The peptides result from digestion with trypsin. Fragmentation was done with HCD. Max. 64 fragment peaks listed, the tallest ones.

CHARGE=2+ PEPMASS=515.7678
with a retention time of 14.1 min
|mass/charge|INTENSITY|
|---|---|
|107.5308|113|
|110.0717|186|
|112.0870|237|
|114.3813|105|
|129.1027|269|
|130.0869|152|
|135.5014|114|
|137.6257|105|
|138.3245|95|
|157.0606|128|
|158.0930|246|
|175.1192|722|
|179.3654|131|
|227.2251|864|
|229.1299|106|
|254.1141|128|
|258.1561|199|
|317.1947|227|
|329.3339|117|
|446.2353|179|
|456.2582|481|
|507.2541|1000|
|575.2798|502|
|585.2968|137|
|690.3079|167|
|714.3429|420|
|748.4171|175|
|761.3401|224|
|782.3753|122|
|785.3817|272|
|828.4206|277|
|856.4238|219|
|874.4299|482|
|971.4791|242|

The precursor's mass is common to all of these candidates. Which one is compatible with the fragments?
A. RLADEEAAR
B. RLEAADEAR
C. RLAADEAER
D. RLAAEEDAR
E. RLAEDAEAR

Candidate A. Number of matched b and y ions: 12 for A, 5 for B, 5 for C, 6 for D and 8 for E.

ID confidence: confident
Peak annotations: imm R-NH3 = 112.09, y1-NH3 = 158.09, y1 = 175.12, y2-NH3 = 229.13, y3 = 317.19, y4 = 446.24, b4 = 456.26, prec-NH3^2 = 507.25, y5 = 575.28, b5 = 585.30, y6 = 690.31, b6 = 714.34, y7 = 761.34, b7 = 785.38, a8 = 828.42, b8 = 856.42, y8 = 874.43